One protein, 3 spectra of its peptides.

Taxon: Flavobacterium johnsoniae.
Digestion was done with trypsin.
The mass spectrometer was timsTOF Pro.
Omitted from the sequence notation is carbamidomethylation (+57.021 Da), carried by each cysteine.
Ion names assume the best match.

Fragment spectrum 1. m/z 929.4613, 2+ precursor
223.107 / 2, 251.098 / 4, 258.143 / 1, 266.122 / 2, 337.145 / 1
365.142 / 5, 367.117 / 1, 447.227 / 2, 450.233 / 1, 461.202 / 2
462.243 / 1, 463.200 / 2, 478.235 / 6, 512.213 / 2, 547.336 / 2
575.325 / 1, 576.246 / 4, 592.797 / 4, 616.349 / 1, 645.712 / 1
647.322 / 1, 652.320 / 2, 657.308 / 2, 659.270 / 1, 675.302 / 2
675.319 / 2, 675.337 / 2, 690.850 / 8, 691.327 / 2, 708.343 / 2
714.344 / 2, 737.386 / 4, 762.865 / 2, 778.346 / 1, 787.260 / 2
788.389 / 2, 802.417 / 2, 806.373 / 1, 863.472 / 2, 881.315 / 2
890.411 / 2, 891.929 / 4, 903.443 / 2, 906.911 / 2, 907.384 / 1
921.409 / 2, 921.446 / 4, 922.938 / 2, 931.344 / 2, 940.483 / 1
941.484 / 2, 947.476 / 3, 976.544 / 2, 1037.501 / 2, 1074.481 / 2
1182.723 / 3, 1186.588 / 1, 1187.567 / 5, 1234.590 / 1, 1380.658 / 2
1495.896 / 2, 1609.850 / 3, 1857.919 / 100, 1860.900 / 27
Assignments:
m/z 447.23: y4
m/z 675.34: y6 +VE
m/z 806.37: y7 +M
m/z 592.80: y11++
m/z 690.85: y13++ +PV
m/z 251.10: b2 +SY
m/z 365.14: b3 +N
m/z 478.24: b4 +L
m/z 802.42: b8
m/z 258.14: y2-H2O
m/z 657.31: y6-H2O
m/z 461.20: b4-NH3
m/z 714.34: b7-NH3
m/z 921.45: b9-H2O
m/z 223.11: a2
m/z 337.15: a3
Candidate: SYNLPVGAHLMVENGEK - confident

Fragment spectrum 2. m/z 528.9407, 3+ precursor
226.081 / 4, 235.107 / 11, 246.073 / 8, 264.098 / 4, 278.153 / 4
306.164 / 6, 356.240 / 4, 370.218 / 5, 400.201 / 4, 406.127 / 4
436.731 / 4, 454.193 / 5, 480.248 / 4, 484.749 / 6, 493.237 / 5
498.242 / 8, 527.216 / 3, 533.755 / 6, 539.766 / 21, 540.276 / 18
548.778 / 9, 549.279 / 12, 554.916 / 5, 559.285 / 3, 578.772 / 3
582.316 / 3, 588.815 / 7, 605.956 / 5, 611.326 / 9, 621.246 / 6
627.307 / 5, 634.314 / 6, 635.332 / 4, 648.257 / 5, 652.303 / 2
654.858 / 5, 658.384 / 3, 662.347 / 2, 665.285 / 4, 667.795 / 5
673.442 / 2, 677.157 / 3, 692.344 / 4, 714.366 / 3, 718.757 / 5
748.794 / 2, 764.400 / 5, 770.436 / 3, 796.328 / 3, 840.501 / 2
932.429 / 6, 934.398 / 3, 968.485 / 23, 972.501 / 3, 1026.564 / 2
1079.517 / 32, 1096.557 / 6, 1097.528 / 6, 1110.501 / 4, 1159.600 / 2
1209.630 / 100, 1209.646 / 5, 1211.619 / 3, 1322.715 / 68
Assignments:
m/z 278.15: y2 +MK
m/z 498.24: y4 +YG
m/z 611.33: y5 +L
m/z 306.16: y5++
m/z 370.22: y6++ +K
m/z 968.49: y8 +ND
m/z 484.75: y8++
m/z 1096.56: y9 +Q
m/z 548.78: y9++
m/z 1209.63: y10 +L
m/z 1322.72: y11 +I
m/z 1079.52: y9-NH3
m/z 539.77: y9-H2O++
m/z 235.11: a2
m/z 549.28: y9++ isotope
Candidate: DFILQNDKLYGMK - confident

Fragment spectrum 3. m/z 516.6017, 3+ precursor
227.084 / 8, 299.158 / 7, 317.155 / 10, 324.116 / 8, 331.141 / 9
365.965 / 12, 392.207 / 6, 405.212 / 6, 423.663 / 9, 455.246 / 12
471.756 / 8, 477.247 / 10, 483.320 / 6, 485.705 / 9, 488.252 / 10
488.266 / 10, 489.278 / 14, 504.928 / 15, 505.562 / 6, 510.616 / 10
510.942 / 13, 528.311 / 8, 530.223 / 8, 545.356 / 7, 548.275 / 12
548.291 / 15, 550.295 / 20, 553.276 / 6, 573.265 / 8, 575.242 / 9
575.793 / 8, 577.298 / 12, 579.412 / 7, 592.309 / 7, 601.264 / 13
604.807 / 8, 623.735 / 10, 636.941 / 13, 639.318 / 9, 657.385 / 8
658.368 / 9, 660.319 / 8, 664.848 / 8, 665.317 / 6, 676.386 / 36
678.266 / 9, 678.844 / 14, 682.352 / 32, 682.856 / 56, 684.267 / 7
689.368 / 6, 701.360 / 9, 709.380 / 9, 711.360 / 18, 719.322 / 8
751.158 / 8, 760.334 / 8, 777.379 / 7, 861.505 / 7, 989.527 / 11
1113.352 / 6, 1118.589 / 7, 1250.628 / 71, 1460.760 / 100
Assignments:
m/z 548.29: y5
m/z 676.39: y6 +K
m/z 989.53: y9 +EAL
m/z 1250.63: y11 +TC
m/z 682.35: y12++ +L
m/z 1460.76: y13 +P
m/z 701.36: b13++
m/z 577.30: b11-NH3++
m/z 601.26: int(PLTCE)
Candidate: SPLTCEALKGICAK - confident

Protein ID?
DNA-directed RNA polymerase subunit beta' (rpoC, A5FIJ4).

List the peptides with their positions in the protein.
SPLTCEALKGICAK (899-912), SYNLPVGAHLMVENGEK (1105-1121), DFILQNDKLYGMK (1290-1302).

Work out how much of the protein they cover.
They account for 44 of the protein's 1436 residues (3%).